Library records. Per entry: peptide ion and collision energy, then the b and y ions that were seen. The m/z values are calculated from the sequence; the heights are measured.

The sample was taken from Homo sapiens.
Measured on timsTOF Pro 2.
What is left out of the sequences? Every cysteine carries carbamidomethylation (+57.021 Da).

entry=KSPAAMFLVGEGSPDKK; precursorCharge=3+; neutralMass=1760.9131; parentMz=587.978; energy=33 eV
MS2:
Masse 390.235 Int. 44 y3
Masse 455.261 Int. 57 b5
Masse 458.740 Int. 61 y9++
Masse 487.287 Int. 40 y4
Masse 515.282 Int. 6 y10++
Masse 574.320 Int. 56 y5
Masse 586.302 Int. 47 b6
Masse 631.341 Int. 81 y6
Masse 654.337 Int. 45 y12++
Masse 689.855 Int. 66 y13++
Masse 733.370 Int. 61 b7
Masse 760.384 Int. 49 y7
Masse 773.900 Int. 66 y15++
Masse 808.411 Int. 42 b16++
Masse 817.405 Int. 78 y8
Masse 817.416 Int. 85 y16++
Masse 846.454 Int. 29 b8
Masse 916.473 Int. 100 y9
Masse 1002.544 Int. 52 b10
Masse 1029.557 Int. 36 y10
Masse 1131.587 Int. 29 b11
Masse 1275.640 Int. 40 b13

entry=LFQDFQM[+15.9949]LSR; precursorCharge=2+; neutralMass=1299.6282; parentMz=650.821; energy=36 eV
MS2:
Masse 262.151 Int. 45 y2
Masse 389.218 Int. 94 b3
Masse 504.245 Int. 100 b4
Masse 522.270 Int. 55 y4
Masse 650.329 Int. 67 y5
Masse 651.314 Int. 67 b5
Masse 779.372 Int. 39 b6
Masse 797.397 Int. 71 y6
Masse 912.424 Int. 42 y7
Masse 926.408 Int. 41 b7
Masse 1039.492 Int. 19 b8
Masse 1040.483 Int. 85 y8
Masse 1187.551 Int. 56 y9

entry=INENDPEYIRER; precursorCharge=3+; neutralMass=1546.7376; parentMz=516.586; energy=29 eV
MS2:
Masse 357.177 Int. 37 b3
Masse 433.230 Int. 31 y6++
Masse 481.756 Int. 100 y7++
Masse 539.270 Int. 29 y8++
Masse 573.347 Int. 36 y4
Masse 596.291 Int. 60 y9++
Masse 660.813 Int. 16 y10++
Masse 717.834 Int. 58 y11++
Masse 736.410 Int. 28 y5
Masse 865.453 Int. 19 y6

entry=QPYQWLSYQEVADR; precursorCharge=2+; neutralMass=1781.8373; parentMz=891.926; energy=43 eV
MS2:
Masse 389.182 Int. 24 b3
Masse 460.251 Int. 85 y4
Masse 703.320 Int. 98 b5
Masse 717.353 Int. 100 y6
Masse 880.416 Int. 64 y7
Masse 967.448 Int. 55 y8
Masse 1080.532 Int. 79 y9
Masse 1266.611 Int. 38 y10
Masse 1394.670 Int. 28 y11
Masse 1493.706 Int. 41 b12

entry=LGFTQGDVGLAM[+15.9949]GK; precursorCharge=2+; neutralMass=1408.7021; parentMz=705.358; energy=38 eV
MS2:
Masse 318.181 Int. 83 b3
Masse 351.170 Int. 100 y3
Masse 547.287 Int. 72 b5
Masse 592.312 Int. 79 y6
Masse 691.381 Int. 100 y7
Masse 719.336 Int. 79 b7
Masse 806.408 Int. 28 y8
Masse 818.404 Int. 68 b8
Masse 863.429 Int. 84 y9
Masse 875.426 Int. 82 b9
Masse 988.510 Int. 72 b10
Masse 991.488 Int. 12 y10
Masse 1092.535 Int. 64 y11

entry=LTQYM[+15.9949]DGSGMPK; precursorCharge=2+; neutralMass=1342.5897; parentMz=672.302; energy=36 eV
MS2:
Masse 244.166 Int. 85 y2
Masse 343.198 Int. 58 b3
Masse 375.206 Int. 64 y3
Masse 432.228 Int. 84 y4
Masse 506.261 Int. 42 b4
Masse 576.281 Int. 75 y6
Masse 653.296 Int. 89 b5
Masse 691.308 Int. 78 y7
Masse 768.323 Int. 12 b6
Masse 838.343 Int. 95 y8
Masse 912.377 Int. 64 b8
Masse 969.398 Int. 37 b9
Masse 1001.407 Int. 100 y9
Masse 1100.439 Int. 70 b10
Masse 1129.465 Int. 52 y10
Masse 1230.513 Int. 66 y11

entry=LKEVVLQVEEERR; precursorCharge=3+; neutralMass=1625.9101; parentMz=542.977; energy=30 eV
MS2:
Masse 371.229 Int. 14 b3
Masse 473.241 Int. 22 y7++
Masse 529.783 Int. 30 y8++
Masse 569.366 Int. 9 b5
Masse 579.317 Int. 27 y9++
Masse 628.852 Int. 64 y10++
Masse 693.373 Int. 100 y11++
Masse 718.348 Int. 18 y5
Masse 726.906 Int. 21 b12++
Masse 757.420 Int. 34 y12++
Masse 810.508 Int. 16 b7
Masse 909.577 Int. 23 b8
Masse 945.475 Int. 22 y7
Masse 1296.705 Int. 14 b11

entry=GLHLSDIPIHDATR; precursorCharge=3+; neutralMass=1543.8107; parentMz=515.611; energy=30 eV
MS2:
Masse 300.148 Int. 84 y5++
Masse 308.172 Int. 33 b3
Masse 347.204 Int. 37 y3
Masse 405.217 Int. 54 y7++
Masse 421.256 Int. 72 b4
Masse 461.759 Int. 100 y8++
Masse 462.231 Int. 31 y4
Masse 519.272 Int. 52 y9++
Masse 599.290 Int. 39 y5
Masse 619.330 Int. 35 y11++
Masse 623.315 Int. 36 b6
Masse 635.333 Int. 30 b12++
Masse 687.860 Int. 46 y12++
Masse 712.374 Int. 39 y6
Masse 736.399 Int. 92 b7
Masse 809.426 Int. 76 y7
Masse 833.452 Int. 38 b8
Masse 922.510 Int. 22 y8
Masse 1037.537 Int. 39 y9
Masse 1124.569 Int. 40 y10

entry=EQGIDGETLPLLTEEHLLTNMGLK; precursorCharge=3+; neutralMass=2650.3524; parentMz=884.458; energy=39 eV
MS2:
Masse 600.262 Int. 99 b6
Masse 776.433 Int. 62 y7
Masse 854.969 Int. 70 y15++
Masse 962.035 Int. 51 y17++
Masse 1055.067 Int. 91 y19++
Masse 1112.580 Int. 100 y20++
Masse 1266.658 Int. 65 b12

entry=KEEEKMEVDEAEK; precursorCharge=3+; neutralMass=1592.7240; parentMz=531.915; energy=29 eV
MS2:
Masse 452.708 Int. 48 b7++
Masse 475.710 Int. 74 y8++
Masse 476.235 Int. 51 y4
Masse 516.230 Int. 58 b4
Masse 591.262 Int. 58 y5
Masse 604.279 Int. 63 y10++
Masse 644.325 Int. 33 b5
Masse 659.795 Int. 19 b11++
Masse 668.800 Int. 63 y11++
Masse 690.330 Int. 48 y6
Masse 724.316 Int. 78 b12++
Masse 733.322 Int. 100 y12++
Masse 819.373 Int. 64 y7
Masse 950.414 Int. 37 y8
Masse 1003.477 Int. 39 b8

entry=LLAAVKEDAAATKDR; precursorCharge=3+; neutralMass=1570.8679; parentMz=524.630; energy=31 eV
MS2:
Masse 227.175 Int. 34 b2
Masse 298.213 Int. 39 b3
Masse 331.185 Int. 64 y6++
Masse 418.241 Int. 34 y3
Masse 519.289 Int. 28 y4
Masse 552.786 Int. 57 y10++
Masse 590.326 Int. 28 y5
Masse 637.839 Int. 100 y12++
Masse 673.357 Int. 71 y13++
Masse 725.456 Int. 77 b7
Masse 729.899 Int. 26 y14++
Masse 847.427 Int. 31 y8
Masse 976.469 Int. 25 y9
Masse 1104.564 Int. 36 y10